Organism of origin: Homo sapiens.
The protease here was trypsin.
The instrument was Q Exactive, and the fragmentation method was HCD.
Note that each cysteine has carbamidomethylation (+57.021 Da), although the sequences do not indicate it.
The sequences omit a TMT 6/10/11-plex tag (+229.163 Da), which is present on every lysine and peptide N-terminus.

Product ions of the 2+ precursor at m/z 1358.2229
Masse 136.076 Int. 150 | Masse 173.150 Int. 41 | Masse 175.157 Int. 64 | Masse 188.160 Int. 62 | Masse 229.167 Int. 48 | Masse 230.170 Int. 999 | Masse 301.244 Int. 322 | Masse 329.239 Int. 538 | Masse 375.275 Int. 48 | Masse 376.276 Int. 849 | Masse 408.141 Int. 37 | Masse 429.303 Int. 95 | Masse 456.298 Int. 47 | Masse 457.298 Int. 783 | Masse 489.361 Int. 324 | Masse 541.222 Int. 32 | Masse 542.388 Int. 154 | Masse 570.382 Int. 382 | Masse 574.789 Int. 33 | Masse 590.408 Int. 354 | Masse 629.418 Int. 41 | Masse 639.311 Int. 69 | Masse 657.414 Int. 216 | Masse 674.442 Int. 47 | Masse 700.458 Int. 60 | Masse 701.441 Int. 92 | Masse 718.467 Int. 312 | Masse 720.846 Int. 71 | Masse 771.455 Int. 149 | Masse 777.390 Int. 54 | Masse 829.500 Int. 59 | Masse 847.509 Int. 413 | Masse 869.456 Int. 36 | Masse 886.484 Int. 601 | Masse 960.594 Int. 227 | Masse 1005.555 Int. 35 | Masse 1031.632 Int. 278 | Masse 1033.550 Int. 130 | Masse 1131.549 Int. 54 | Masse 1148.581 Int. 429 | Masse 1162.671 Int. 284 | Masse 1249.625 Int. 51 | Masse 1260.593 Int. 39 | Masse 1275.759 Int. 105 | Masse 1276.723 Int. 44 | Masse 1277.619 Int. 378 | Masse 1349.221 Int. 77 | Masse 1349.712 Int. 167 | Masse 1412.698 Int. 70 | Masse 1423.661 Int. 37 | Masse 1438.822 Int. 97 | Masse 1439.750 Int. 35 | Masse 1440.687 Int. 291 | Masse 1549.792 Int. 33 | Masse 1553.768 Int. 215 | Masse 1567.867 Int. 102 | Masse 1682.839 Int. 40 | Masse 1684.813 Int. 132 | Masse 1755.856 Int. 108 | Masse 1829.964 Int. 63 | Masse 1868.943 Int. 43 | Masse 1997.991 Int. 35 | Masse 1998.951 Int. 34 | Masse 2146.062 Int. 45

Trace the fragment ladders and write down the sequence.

The precursor sits at m/z 1358.2229 with charge 2+, so the neutral mass is 2714.431 Da.

Stepping through the y ions from the C-terminus, beginning from water plus a proton (19.018):
y1 376.276: +357.258 = K(+229.16)
y2 489.361: +113.085 = L/I
y3 590.408: +101.047 = T
y4 718.467: +128.059 = Q
y5 847.509: +129.042 = E
y6 960.594: +113.085 = L/I
y7 1031.632: +71.038 = A
y8 1162.671: +131.039 = M
y9 1275.759: +113.088 = L/I
y10 1438.822: +163.063 = Y
y11 1567.867: +129.045 = E
y13 1829.964: +262.097 = a gap that fits D + F, or M + M (order open)
y 2146.062: +316.098 = a stretch that the mass alone does not identify
From the last y ion to the intact peptide (MH+): 569.38 = a stretch that the mass alone does not identify

b ladder (N-terminus first), start = proton (1.007):
b1 329.239: +328.232 = V with the terminal +229.16
b2 457.298: +128.059 = Q
b3 570.382: +113.084 = L/I
b4 657.414: +87.032 = S
b5 771.455: +114.041 = N
b6 886.484: +115.029 = D
b7 1033.550: +147.066 = F
b8 1148.581: +115.031 = D
b9 1277.619: +129.038 = E
b10 1440.687: +163.068 = Y
b11 1553.768: +113.081 = L/I
b12 1684.813: +131.045 = M
b13 1755.856: +71.043 = A
b14 1868.943: +113.087 = L/I
b15 1997.991: +129.048 = E

Match: VQLSNDFDEYIMAIEQTIK, calculated mass 2714.424 Da. Caveat: nothing in these steps tells L from I.

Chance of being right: 0.99
Ions assigned:
  136.076 immonium Y
  230.170 cleaved tag
  301.244 a1+
  329.239 b1+
  376.276 y1+
  408.141 DEY internal
  429.303 a2+
  457.298 b2+
  489.361 y2+
  542.388 a3+
  570.382 b3+
  590.408 y3+
  629.418 a4+
  657.414 b4+
  700.458 y4-H2O+
  701.441 y4-NH3+
  718.467 y4+
  771.455 b5+
  829.500 y5-H2O+
  847.509 y5+
  869.456 b6-NH3+
  886.484 b6+
  960.594 y6+
  1005.555 a7+
  1031.632 y7+
  1033.550 b7+
  1131.549 b8-NH3+
  1148.581 b8+
  1162.671 y8+
  1249.625 a9+
  1260.593 b9-NH3+
  1275.759 y9+
  1277.619 b9+
  1349.221 parent-H2O++
  1349.712 parent-NH3++
  1412.698 a10+
  1423.661 b10-NH3+
  1438.822 y10+
  1440.687 b10+
  1553.768 b11+
  1567.867 y11+
  1684.813 b12+
  1755.856 b13+
  1829.964 y13+
  1868.943 b14+
  1997.991 b15+
  2146.062 y16+